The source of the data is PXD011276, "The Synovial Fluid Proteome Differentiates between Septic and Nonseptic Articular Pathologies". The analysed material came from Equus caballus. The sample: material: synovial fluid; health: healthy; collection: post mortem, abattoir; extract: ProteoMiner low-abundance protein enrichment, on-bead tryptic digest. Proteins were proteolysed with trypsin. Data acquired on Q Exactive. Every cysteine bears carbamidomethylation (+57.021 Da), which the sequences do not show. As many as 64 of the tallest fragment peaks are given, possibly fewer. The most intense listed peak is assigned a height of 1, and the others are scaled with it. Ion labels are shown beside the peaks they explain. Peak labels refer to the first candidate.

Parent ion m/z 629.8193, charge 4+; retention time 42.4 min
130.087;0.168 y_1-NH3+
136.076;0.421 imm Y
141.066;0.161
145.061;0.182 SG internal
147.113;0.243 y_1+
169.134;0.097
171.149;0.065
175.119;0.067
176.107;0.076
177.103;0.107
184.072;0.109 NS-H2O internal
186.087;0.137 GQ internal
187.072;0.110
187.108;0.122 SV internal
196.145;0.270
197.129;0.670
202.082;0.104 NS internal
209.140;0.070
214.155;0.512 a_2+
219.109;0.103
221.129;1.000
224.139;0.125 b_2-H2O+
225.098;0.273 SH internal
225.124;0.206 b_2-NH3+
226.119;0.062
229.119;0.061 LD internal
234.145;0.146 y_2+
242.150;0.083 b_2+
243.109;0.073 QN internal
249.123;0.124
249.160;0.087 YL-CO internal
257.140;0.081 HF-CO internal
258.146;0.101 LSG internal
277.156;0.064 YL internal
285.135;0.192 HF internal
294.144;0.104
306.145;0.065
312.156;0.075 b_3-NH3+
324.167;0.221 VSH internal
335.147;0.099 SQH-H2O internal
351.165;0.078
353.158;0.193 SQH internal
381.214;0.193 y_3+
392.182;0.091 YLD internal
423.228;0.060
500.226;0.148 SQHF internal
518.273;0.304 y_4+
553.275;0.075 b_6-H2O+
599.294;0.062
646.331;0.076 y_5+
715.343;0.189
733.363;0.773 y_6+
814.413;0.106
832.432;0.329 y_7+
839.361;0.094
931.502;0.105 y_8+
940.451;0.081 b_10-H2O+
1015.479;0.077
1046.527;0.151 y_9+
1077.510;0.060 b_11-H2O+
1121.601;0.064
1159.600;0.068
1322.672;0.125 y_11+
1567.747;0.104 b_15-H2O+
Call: QLSGGQNSVSHVYLDVVSQHFSK
Conf.: 99%
PTMs: none | Molecular formula: C110H170N32O36 | Matched intensity: 63% | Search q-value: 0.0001 | Protein match: Complement C5 (C5, A0A9L0RMF3) | Location: 91-113